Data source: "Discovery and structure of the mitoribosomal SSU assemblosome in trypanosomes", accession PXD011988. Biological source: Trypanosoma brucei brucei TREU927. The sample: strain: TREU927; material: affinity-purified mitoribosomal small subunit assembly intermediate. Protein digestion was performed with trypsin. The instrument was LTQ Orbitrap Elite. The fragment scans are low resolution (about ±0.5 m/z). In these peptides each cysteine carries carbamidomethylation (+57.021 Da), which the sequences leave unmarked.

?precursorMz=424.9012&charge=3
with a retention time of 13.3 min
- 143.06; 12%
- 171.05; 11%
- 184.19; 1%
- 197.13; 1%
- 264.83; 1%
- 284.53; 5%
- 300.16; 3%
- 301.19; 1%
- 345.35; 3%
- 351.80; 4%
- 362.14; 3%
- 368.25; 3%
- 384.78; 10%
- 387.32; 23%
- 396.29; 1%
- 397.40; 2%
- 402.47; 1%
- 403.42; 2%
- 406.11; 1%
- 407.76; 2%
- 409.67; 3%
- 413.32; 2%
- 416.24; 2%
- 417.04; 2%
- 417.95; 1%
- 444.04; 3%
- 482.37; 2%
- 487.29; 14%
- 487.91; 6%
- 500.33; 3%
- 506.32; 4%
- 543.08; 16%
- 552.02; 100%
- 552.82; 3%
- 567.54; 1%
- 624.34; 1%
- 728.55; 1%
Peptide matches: {"GLESLATNPSKR": "99%"}
Mods: none
Monoisotopic mass: 1271.6834 Da
Error: -1.2 ppm
Organism: Trypanosoma brucei
Precursor neutral mass: 1271.682 Da
Order taken from the database: G1-L2, T7-R12
Assignments:
552.02 y10++
387.32 y7++ or b4
543.08 y10-H2O++
487.29 y4 or y9++
143.06 a2
171.05 b2
384.78 b8-H2O++
351.80 y6++
444.04 y8++
300.16 b3
500.33 b5
482.37 b5-H2O